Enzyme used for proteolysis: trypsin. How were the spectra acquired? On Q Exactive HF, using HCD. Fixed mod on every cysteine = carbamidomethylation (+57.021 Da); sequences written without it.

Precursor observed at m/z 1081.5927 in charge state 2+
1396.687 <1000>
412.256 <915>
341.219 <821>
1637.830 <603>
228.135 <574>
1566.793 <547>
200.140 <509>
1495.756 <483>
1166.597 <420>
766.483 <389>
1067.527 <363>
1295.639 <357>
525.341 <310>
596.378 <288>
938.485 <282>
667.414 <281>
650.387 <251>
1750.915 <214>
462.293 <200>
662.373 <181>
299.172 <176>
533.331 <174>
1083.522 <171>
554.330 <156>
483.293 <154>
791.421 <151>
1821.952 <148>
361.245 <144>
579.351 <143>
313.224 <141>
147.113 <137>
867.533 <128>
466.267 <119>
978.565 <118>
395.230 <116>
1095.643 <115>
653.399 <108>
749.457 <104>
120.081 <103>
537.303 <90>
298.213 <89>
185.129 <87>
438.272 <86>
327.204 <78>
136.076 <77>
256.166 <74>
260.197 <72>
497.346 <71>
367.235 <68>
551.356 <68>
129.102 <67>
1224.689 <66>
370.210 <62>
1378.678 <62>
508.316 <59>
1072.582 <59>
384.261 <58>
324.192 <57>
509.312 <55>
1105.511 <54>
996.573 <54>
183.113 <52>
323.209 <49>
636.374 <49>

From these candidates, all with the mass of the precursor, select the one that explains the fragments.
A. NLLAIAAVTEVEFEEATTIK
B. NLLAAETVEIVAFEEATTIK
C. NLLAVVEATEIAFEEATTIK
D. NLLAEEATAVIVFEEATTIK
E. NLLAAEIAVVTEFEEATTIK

A.

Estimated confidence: 99%
Ions assigned: 120.081: immonium F | 129.102: y1-18 | 147.113: y1 | 185.129: int(LA) | 200.140: a2 | 228.135: b2 | 256.166: int(AIA) | 260.197: y2 | 298.213: int(LLA) | 313.224: a3 | 323.209: b3-18 | 324.192: b3-17 | 327.204: int(AIAA) | 341.219: b3 | 361.245: y3 | 384.261: a4 | 395.230: b4-17 | 412.256: b4 | 462.293: y4 | 497.346: a5 | 508.316: b5-17 | 525.341: b5 | 533.331: y5 | 579.351: b6-17 | 596.378: b6 | 650.387: b7-17 | 662.373: y6 | 667.414: b7 | 749.457: b8-17 | 766.483: b8 | 791.421: y7 | 867.533: b9 | 938.485: y8 | 978.565: b10-18 | 996.573: b10 | 1067.527: y9 | 1072.582: prec-18^2+ | 1095.643: b11 | 1166.597: y10 | 1224.689: b12 | 1295.639: y11 | 1378.678: y12-18 | 1396.687: y12 | 1495.756: y13 | 1566.793: y14 | 1637.830: y15 | 1750.915: y16 | 1821.952: y17